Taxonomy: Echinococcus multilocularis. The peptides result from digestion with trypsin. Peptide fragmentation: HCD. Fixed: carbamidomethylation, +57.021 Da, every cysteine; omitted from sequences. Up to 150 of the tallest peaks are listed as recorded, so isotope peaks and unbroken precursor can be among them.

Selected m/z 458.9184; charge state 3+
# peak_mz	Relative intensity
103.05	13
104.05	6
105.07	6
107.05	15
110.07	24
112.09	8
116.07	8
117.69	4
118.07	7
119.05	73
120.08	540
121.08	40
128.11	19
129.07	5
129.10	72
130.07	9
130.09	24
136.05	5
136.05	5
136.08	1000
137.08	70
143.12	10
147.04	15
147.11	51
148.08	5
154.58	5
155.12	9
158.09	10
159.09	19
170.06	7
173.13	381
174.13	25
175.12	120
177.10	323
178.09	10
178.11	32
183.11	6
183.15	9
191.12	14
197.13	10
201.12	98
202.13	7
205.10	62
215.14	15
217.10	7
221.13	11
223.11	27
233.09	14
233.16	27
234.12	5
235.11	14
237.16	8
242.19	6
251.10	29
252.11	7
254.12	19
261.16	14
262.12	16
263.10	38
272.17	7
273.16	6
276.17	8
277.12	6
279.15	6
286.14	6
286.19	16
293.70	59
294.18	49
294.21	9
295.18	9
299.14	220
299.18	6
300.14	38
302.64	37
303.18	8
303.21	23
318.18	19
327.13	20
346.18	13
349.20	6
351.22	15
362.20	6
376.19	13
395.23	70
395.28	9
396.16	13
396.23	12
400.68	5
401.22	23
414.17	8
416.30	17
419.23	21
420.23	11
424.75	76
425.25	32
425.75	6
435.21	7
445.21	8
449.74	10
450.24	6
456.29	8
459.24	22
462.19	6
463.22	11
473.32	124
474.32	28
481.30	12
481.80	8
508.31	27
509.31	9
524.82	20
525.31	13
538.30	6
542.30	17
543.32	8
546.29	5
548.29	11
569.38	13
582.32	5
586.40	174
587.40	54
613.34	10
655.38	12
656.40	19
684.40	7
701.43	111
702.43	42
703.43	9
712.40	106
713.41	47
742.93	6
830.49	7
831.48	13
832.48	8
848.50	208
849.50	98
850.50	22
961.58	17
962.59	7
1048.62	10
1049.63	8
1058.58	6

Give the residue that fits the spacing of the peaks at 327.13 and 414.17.
The gap amounts to 87.04; the matching residue is serine (S) at residue mass 87.03.

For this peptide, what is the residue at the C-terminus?
R (arginine).

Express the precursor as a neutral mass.
A neutral mass of 1373.733 Da follows from (m/z − 1.00728) × 3.

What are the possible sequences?
YYSIFDLGLKR (prob. 0.99)

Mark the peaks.
y1 175.12
y2 303.21
y3 416.30
y4 473.32
y4++ 237.16
y5 586.40
y5++ 293.70
y6 701.43
y6++ 351.22
y7 848.50
y7++ 424.75
y8 961.58
y8++ 481.30
y9 1048.62
y9++ 524.82
b2 327.13
b3 414.17
y1-NH3 158.09
y2-NH3 286.19
y4-NH3 456.29
y5-NH3 569.38
y6-NH3 684.40
y7-H2O 830.49
y7-NH3 831.48
b3-H2O 396.16
a2 299.14
internal SI-CO 173.13
internal SI-H2O 183.11
internal SI 201.12
internal YS-CO 223.11
internal YS-H2O 233.09
internal IF-CO 233.16
internal FD-CO 235.11
internal LK 242.19
internal YS 251.10
internal IF 261.16
internal FD 263.10
internal DLG 286.14
internal IFD 376.19
internal SIFD 463.22
imm(R-NH3) 112.09
imm(F) 120.08
imm(Y) 136.08
imm(F) isotope 121.08
imm(Y) isotope 137.08
internal SI-CO isotope 174.13
internal SI isotope 202.13
internal YS isotope 252.11
a2 isotope 300.14
y7++ isotope 425.25
y7++ 2nd isotope 425.75
y4 isotope 474.32
y8++ isotope 481.80
y9++ isotope 525.31
y5 isotope 587.40
y6 isotope 702.43
y6 2nd isotope 703.43
y7-NH3 isotope 832.48
y7 isotope 849.50
y7 2nd isotope 850.50
y8 isotope 962.59
y9 isotope 1049.63

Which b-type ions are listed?
b2 and b3.

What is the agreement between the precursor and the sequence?
Referenced to the computed m/z of 458.9187, the error is -0.7 ppm.